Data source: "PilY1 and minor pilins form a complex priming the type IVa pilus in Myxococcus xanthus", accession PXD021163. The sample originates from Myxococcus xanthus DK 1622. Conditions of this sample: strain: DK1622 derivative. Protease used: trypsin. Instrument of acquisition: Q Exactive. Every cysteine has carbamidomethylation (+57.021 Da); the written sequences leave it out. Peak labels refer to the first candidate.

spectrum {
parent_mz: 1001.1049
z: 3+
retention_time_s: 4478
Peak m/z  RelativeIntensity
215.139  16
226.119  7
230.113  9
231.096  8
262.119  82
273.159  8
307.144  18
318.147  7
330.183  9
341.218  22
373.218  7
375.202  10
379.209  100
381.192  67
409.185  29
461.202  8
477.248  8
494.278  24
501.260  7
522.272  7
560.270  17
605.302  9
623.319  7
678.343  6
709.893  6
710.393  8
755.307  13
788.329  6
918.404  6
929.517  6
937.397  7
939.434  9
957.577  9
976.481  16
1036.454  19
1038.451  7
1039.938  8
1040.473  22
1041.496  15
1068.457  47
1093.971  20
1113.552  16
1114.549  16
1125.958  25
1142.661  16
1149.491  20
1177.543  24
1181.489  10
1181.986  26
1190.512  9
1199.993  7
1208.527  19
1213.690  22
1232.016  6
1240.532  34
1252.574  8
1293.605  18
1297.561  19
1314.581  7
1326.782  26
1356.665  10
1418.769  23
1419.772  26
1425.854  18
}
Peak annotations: 379.209: y3 +GFR; 755.307: y6 +NM[Oxidation]D; 939.434: y8 +AI; 1040.473: y9 +T; 1177.543: y10 +H; 1314.581: y11 +H; 918.404: y15^2+; 1039.938: y18^2+ +GGE; 1068.457: y19^2+ +G; 1125.958: y20^2+ +D; 1240.532: y22^2+ +TQ; 262.119: b3 +GFG; 409.185: b4 +F; 522.272: b5 +I; 623.319: b6 +T; 976.481: y9-64; 1297.561: y11-17; 1036.454: y19-64^2+; 1093.971: y20-64^2+; 1181.489: y21-17^2+; 1208.527: y22-64^2+; 1232.016: y22-17^2+; 605.302: b6-18; 1149.491: b12-17; 381.192: a4; 494.278: a5; 215.139: int IT; 230.113: int TQ; 1181.986: y21-17^2+ M+1
Best match: GFGFITQDGGGEDVFCHHTAINM[Oxidation]DGFR - 0.65 or GFGFLTQDGGGEDVFCHHTAINM[Oxidation]DGFR - 0.30
Neutral mass: 3000.293 Da